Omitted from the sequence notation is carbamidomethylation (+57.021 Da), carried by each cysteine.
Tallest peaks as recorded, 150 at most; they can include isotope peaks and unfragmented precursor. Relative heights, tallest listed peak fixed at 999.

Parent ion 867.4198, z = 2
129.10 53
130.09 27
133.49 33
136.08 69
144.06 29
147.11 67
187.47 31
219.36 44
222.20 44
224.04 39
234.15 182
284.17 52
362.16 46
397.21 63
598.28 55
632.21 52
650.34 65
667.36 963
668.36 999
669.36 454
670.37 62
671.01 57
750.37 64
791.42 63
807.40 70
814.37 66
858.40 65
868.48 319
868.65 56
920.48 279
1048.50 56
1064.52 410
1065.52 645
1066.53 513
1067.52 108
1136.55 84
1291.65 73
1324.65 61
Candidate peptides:
1. RSYEGTLISENSYSK (fairly high)
Modified residues: none
Formula: C74H116N20O28
Bond coverage: 6 of 14
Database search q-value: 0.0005
Measured neutral mass: 1732.825 Da
Stretches of unproven order: R1-L7, S9-E10, N11-S12
Interpreted peaks: 129.10 -> y1-H2O+, 130.09 -> y1-NH3+, 136.08 -> Y immonium, 147.11 -> y1+, 234.15 -> y2+, 397.21 -> y3+, 598.28 -> y5+, 807.40 -> b7+, 814.37 -> y7+, 858.40 -> p-H2O++, 920.48 -> b8+, 1136.55 -> b10+

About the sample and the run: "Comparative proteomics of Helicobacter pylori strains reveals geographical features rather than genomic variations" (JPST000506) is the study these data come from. Recorded for this sample: organism: Helicobacter pylori. Digestion of the proteins employed trypsin.